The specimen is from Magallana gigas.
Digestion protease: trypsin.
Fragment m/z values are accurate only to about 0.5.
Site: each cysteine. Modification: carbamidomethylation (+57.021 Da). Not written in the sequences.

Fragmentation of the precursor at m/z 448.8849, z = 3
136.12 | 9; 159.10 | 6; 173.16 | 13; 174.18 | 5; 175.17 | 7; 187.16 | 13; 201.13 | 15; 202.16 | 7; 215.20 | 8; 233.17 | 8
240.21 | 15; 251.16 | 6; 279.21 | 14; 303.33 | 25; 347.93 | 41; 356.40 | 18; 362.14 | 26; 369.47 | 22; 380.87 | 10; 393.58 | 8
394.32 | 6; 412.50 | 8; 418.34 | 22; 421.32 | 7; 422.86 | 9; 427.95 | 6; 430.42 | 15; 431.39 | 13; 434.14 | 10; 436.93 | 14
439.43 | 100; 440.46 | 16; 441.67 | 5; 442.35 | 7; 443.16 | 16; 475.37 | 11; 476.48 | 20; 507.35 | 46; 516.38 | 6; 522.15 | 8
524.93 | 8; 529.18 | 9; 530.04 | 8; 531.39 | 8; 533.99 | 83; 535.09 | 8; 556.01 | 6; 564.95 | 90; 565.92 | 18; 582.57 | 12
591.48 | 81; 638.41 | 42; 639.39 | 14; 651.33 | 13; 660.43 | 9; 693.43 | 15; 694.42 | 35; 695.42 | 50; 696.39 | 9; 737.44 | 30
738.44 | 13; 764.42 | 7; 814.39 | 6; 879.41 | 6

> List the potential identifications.
1. YDDKEYLDKR (high, 99%)

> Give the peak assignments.
* 175.17 = y1
* 303.33 = y2
* 418.34 = y3
* 531.39 = y4
* 694.42 = y5
* 347.93 = y5^2
* 412.50 = y6^2
* 476.48 = y7^2
* 533.99 = y8^2
* 356.40 = y8^3
* 591.48 = y9^2
* 279.21 = b2
* 394.32 = b3
* 651.33 = b5
* 814.39 = b6
* 251.16 = a2
* 443.16 = parent-H2O^3
* 136.12 = imm(Y)

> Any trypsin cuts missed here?
The chain stayed uncut after K4 and K9, which makes 2.

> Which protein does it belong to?
Voltage-dependent calcium channel gamma-5 subunit (CGI_10008416, K1QX73), residues 231 to 240; number of other genes with the same peptide: 6.